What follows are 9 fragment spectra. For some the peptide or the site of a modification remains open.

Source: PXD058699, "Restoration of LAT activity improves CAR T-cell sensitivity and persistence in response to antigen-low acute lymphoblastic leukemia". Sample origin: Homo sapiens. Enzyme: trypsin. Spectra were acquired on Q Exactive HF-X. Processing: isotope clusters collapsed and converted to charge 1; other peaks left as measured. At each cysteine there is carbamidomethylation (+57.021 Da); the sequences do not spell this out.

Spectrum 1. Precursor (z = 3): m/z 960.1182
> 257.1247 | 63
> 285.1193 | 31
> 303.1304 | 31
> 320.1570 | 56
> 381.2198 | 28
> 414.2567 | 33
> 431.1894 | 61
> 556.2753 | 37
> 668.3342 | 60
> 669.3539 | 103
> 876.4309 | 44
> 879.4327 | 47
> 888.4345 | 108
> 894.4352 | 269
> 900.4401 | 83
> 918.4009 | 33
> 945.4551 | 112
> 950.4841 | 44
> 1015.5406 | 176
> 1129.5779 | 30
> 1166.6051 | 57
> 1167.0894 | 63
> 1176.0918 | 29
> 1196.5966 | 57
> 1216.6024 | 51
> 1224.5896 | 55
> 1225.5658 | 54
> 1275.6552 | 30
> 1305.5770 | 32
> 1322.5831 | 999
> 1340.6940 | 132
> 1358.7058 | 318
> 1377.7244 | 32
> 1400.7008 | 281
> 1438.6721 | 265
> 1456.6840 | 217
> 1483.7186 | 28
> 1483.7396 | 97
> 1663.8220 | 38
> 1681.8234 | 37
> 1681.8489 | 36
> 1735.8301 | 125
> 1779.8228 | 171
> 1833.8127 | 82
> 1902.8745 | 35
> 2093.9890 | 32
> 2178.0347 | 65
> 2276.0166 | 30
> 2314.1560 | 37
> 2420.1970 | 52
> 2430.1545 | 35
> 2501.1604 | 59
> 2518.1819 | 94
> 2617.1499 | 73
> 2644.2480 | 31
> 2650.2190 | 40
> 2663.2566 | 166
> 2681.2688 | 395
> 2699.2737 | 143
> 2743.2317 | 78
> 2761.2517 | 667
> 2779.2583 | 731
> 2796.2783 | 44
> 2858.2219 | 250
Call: SSQQPAASTQLPTT(+79.97)PSSNPSGLNQHTR(+6.02) (85%)
Elemental formula: C108[13C]6H187N38O47P; Theoretical neutral mass: 2877.3350 Da; Precursor mass error: -0.8 ppm; Bonds covered: 8 of 26
Marked peaks: 1400.7008 -> y13, 1015.5406 -> y9, 1779.8228 -> y16, 1483.7396 -> y14-98, 431.1894 -> b4, 1196.5966 -> b12, 1224.5896 -> y23^2, 1216.6024 -> y11, 1681.8234 -> y16-98, 2430.1545 -> y23-18, 285.1193 -> b3-18, 303.1304 -> b3, 1129.5779 -> y10

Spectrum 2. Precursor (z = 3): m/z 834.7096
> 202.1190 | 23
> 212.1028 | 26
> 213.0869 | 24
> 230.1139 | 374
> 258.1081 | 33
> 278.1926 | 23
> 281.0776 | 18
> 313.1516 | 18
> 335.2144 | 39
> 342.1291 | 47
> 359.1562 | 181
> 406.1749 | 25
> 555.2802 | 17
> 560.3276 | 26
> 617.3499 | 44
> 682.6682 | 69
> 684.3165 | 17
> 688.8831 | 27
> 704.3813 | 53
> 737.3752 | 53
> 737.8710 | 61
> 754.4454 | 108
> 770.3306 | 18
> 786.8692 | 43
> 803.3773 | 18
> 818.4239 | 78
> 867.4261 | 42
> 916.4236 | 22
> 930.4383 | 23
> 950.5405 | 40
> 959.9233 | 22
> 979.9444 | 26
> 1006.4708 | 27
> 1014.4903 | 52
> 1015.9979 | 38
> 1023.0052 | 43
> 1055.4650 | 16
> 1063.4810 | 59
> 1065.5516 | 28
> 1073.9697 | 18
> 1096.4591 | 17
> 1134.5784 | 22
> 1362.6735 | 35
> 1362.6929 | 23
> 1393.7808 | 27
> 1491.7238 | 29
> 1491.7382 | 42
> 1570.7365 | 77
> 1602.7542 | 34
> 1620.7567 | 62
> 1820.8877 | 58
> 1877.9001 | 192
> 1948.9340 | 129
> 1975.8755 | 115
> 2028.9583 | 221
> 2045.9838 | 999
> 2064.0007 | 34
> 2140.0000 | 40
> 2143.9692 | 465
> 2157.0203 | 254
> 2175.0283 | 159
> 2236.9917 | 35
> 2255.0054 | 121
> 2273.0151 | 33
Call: TQEPAGSLEENNS(+79.97)DK(+4.03)NSGPQGPR(+6.02) (99%)
Elemental formula: C90[13C]6H151[2H]4N32O44P; Theoretical neutral mass: 2501.1065 Da; Precursor mass error: +0.2 ppm; Bonds covered: 12 of 22; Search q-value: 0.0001
Marked peaks: 2045.9838 -> y20-98, 2143.9692 -> y20, 230.1139 -> b2, 1877.9001 -> y18-98, 359.1562 -> b3, 2175.0283 -> y21-98, 1948.9340 -> y19-98, 2255.0054 -> y21-18, 1975.8755 -> y18, 818.4239 -> y8, 1620.7567 -> y15-98, 1063.4810 -> y20-18^2, 1820.8877 -> y17-98, 704.3813 -> y7, 342.1291 -> b3-17, 617.3499 -> y6, 867.4261 -> y16-98^2, 950.5405 -> y9, 335.2144 -> y3, 1362.6735 -> y13-98, 2273.0151 -> y21, 258.1081 -> internal QE, 1491.7238 -> y14-98, 979.9444 -> y18-17^2, 212.1028 -> b2-18, 560.3276 -> y5, 213.0869 -> b2-17, 278.1926 -> y2, 202.1190 -> a2, 916.4236 -> y16^2, 959.9233 -> y17^2, 1134.5784 -> y11-98, 313.1516 -> internal PAGS, 555.2802 -> internal PAGSLE

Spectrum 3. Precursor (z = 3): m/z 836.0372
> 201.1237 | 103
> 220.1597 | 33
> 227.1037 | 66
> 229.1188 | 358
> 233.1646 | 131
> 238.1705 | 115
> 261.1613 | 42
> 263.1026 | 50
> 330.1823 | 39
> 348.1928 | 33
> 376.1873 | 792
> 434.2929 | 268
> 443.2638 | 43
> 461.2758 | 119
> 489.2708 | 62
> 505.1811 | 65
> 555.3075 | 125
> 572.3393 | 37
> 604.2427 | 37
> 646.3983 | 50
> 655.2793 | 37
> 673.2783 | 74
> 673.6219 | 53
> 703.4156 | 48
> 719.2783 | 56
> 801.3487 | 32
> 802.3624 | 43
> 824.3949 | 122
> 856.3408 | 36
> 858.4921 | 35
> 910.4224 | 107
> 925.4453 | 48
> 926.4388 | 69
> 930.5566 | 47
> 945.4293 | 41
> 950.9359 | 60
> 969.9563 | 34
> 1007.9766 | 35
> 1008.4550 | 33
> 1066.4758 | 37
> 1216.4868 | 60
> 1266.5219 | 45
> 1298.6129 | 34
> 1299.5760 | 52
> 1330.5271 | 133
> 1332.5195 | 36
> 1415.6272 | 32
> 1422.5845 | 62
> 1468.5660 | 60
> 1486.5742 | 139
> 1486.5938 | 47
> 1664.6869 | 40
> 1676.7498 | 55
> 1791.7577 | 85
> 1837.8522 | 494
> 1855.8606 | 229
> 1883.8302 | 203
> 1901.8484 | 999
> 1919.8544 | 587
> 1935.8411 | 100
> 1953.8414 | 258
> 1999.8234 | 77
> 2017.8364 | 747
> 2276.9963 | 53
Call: LDFLPEM(+15.99)MVDHCSLNSS(+79.97)PVSK(+4.03) (55%) or LDFLPEMM(+15.99)VDHCSLNS(+79.97)SPVSK(+4.03) (20%) or LDFLPEM(+15.99)MVDHCSLNS(+79.97)SPVSK(+4.03) (15%)
The doubt is over which residue is modified.
Marked peaks for the first candidate: 376.1873 -> b3, 2017.8364 -> y17, 1919.8544 -> y17-98, 229.1188 -> b2, 434.2929 -> y4, 1953.8414 -> y17-64, 233.1646 -> internal FL-28, 461.2758 -> a4, 238.1705 -> y2, 201.1237 -> a2, 1791.7577 -> y15, 1999.8234 -> y17-18, 227.1037 -> internal PE, 505.1811 -> internal PEM(+15.99)M, 489.2708 -> b4, 719.2783 -> internal PEM(+15.99)MVD, 1299.5760 -> y11, 263.1026 -> internal DF, 802.3624 -> y7, 261.1613 -> internal FL, 348.1928 -> a3, 220.1597 -> y2-18

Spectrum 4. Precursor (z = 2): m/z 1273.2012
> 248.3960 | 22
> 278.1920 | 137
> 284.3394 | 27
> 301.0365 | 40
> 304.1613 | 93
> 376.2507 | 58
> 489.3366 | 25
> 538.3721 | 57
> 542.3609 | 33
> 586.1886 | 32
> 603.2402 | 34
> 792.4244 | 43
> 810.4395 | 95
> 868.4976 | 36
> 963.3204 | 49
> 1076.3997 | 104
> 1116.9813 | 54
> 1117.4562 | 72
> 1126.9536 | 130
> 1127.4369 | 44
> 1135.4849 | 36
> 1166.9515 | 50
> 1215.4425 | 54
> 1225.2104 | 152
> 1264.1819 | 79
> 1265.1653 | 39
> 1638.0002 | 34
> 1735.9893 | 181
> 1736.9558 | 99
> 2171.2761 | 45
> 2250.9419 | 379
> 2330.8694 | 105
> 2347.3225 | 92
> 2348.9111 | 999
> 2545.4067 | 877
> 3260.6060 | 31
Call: TPPTAALSAPPPLISTLGGR(+6.02)PVS(+79.97)PR(+6.02) (55%)
Marked peaks: 1735.9893 -> y16, 278.1920 -> y2, 810.4395 -> b9, 2347.3225 -> y23, 868.4976 -> y16^2, 1638.0002 -> y16-98

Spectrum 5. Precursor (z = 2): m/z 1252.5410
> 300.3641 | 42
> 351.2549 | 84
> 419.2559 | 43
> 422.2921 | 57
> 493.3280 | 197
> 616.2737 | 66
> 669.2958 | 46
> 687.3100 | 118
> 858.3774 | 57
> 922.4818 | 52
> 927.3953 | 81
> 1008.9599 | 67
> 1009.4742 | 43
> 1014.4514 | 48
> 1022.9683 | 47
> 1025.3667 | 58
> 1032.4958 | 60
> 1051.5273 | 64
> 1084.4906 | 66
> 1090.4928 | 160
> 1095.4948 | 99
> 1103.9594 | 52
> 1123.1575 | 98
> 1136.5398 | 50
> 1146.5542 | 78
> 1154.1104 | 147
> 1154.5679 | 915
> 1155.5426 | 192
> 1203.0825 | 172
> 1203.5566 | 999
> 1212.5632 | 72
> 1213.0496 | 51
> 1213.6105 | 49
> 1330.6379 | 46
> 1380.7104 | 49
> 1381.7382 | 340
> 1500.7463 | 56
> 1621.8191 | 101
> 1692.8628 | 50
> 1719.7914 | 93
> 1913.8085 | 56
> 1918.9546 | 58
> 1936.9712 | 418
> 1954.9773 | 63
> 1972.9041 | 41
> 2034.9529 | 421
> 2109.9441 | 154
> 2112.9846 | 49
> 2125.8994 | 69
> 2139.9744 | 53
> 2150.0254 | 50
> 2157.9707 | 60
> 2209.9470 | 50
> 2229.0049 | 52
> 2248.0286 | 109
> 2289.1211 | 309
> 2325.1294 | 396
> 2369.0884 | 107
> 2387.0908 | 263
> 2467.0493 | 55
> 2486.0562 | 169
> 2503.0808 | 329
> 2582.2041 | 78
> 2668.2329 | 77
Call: TGSGS(+79.97)PFAGNS(+79.97)PAR(+6.02)EGEQDAASLK(+4.03) (40%) or T(+79.97)GSGSPFAGNS(+79.97)PAR(+6.02)EGEQDAASLK(+4.03) (30%) or TGS(+79.97)GSPFAGNS(+79.97)PAR(+6.02)EGEQDAASLK(+4.03) (15%)
The doubt is over which residue is modified.
Marked peaks for the first candidate: 1203.5566 -> precursor-98^2, 2034.9529 -> y19, 1936.9712 -> y19-98, 1381.7382 -> y13, 493.3280 -> y5, 687.3100 -> b8-98, 2248.0286 -> y22-98, 1621.8191 -> y16-98, 1719.7914 -> y16, 351.2549 -> y3, 616.2737 -> b7-98, 1051.5273 -> y10, 1025.3667 -> b11-98, 422.2921 -> y4, 858.3774 -> b10-98, 1913.8085 -> b19-98, 922.4818 -> y9, 1692.8628 -> y17-98, 1009.4742 -> y19-17^2

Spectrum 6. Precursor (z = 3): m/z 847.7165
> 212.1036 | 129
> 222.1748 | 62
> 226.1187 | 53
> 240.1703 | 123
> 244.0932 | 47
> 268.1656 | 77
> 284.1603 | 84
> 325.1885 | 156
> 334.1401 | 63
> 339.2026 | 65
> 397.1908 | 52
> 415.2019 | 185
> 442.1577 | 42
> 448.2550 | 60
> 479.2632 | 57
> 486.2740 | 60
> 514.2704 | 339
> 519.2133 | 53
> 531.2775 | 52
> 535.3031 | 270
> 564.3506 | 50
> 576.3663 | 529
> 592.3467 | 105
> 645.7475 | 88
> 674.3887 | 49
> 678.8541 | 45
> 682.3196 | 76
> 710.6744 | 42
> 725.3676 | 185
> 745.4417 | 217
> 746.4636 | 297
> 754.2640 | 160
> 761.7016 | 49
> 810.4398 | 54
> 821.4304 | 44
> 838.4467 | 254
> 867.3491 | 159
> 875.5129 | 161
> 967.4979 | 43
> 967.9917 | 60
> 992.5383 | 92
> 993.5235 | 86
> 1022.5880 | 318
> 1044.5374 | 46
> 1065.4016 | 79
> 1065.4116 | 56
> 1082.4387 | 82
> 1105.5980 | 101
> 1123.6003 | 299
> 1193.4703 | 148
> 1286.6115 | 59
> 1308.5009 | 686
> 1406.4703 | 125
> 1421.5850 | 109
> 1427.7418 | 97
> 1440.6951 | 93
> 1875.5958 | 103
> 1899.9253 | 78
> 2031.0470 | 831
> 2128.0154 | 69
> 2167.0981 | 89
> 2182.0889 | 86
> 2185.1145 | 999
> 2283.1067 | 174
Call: HEDEDQIS(+79.97)EQDIFEGLPGALSK(+4.03) (90%)
Elemental formula: C105H158[2H]4N27O44P; Theoretical neutral mass: 2540.1258 Da; Precursor mass error: +0.7 ppm; Bonds covered: 7 of 21; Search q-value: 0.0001
Marked peaks: 1308.5009 -> b11-98, 576.3663 -> y6, 1022.5880 -> y10, 746.4636 -> y8, 875.5129 -> y9, 754.2640 -> b6, 867.3491 -> b7, 325.1885 -> internal GLPG, 1193.4703 -> b10-98, 1406.4703 -> b11, 1421.5850 -> b12-98, 268.1656 -> internal GLP, 339.2026 -> internal LPGA, 334.1401 -> internal FEG, 1065.4116 -> b9-98, 226.1187 -> internal PGA

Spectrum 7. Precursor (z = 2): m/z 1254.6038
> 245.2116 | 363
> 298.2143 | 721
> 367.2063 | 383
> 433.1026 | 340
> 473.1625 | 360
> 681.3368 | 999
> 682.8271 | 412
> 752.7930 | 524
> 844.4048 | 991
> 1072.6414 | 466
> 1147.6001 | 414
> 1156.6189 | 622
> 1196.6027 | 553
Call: LALLIHNDS(+79.97)LTS(+79.97)LIYGEQSEK(+4.03) (20%) or LALLIHNDSLT(+79.97)S(+79.97)LIYGEQSEK(+4.03) (20%) or LALLIHNDS(+79.97)LT(+79.97)SLIYGEQSEK(+4.03) (15%)
The doubt is over which residue is modified.
Marked peaks for the first candidate: 681.3368 -> y6, 844.4048 -> y7, 298.2143 -> b3, 367.2063 -> y3

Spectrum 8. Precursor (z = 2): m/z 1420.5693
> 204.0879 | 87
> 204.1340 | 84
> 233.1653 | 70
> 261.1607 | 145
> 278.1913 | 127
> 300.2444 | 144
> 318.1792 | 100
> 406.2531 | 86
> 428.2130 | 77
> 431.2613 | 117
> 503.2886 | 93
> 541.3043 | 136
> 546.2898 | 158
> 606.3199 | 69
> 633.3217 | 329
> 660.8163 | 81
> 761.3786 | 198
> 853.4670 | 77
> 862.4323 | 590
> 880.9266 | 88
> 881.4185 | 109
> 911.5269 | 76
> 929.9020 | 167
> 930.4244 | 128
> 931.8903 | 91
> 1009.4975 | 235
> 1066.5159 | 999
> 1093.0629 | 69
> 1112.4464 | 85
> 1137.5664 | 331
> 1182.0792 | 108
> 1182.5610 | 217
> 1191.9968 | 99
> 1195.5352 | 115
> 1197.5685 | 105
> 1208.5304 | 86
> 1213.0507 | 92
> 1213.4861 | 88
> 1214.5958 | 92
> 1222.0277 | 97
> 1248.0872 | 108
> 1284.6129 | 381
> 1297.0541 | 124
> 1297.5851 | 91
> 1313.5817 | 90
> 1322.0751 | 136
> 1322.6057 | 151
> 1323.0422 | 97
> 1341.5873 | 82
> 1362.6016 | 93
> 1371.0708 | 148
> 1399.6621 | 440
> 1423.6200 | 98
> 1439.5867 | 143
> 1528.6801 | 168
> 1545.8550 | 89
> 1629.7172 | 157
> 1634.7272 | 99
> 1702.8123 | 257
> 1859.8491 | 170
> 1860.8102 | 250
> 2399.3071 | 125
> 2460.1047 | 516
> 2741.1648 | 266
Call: IFIEDT(+79.97)DS(+79.97)ETEDFAGFTQSDLNGK with an M+1 precursor (90%)
Elemental formula: C116H173N27O52P2; Theoretical neutral mass: 2838.1198 Da; Bonds covered: 16 of 23
Marked peaks: 1066.5159 -> y10, 862.4323 -> y8, 1399.6621 -> y13, 1284.6129 -> y12, 1137.5664 -> y11, 633.3217 -> y6, 1009.4975 -> y9, 761.3786 -> y7, 1528.6801 -> y14, 546.2898 -> y5, 1629.7172 -> y15, 1371.0708 -> precursor-98^2, 261.1607 -> b2, 431.2613 -> y4, 318.1792 -> y3, 503.2886 -> b4, 1213.4861 -> b10-98, 204.1340 -> y2, 233.1653 -> a2

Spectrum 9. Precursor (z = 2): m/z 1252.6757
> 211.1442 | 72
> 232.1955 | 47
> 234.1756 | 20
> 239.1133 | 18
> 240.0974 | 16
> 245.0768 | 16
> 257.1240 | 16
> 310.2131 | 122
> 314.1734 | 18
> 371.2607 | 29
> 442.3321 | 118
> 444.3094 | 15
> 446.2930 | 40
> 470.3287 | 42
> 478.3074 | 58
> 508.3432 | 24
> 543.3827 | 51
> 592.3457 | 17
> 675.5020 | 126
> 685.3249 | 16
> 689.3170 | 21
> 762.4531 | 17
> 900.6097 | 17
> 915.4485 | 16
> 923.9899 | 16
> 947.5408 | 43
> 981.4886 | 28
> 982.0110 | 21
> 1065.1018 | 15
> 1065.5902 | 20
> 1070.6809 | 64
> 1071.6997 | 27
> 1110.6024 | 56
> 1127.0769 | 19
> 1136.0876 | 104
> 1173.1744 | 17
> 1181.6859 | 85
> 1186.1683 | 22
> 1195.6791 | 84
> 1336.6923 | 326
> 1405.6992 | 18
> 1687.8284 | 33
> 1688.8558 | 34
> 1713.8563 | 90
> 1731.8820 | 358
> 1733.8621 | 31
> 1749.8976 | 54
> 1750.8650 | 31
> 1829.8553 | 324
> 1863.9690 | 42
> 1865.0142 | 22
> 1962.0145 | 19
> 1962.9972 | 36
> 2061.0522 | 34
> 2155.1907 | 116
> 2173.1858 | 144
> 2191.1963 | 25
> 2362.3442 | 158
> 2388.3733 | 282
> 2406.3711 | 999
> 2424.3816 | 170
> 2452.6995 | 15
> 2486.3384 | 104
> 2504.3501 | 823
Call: TK(+4.03)PIVK(+4.03)PQTS(+79.97)PEYGQGINPISR(+6.02) (90%) or TK(+4.03)PIVK(+4.03)PQT(+79.97)SPEYGQGINPISR(+6.02) (10%)
The doubt is over which residue is modified.
Elemental formula: C101[13C]6H169[2H]8N30O36P; Theoretical neutral mass: 2503.3383 Da; Precursor mass error: -0.6 ppm; Bonds covered: 11 of 21
Marked peaks for the first candidate: 2504.3501 -> precursor, 1731.8820 -> y16-98, 1336.6923 -> y12, 1829.8553 -> y16, 2173.1858 -> y20-98, 675.5020 -> b6, 310.2131 -> internal PIV, 442.3321 -> internal K(+4.03)PIV, 1136.0876 -> y20^2, 1070.6809 -> b10-98, 478.3074 -> y4, 1110.6024 -> y10, 543.3827 -> b5, 947.5408 -> y9, 1863.9690 -> y17-98, 2061.0522 -> y18, 981.4886 -> y17^2, 234.1756 -> b2, 1127.0769 -> y20-18^2, 1405.6992 -> y13-98, 592.3457 -> y5, 900.6097 -> b8, 762.4531 -> y7, 444.3094 -> b4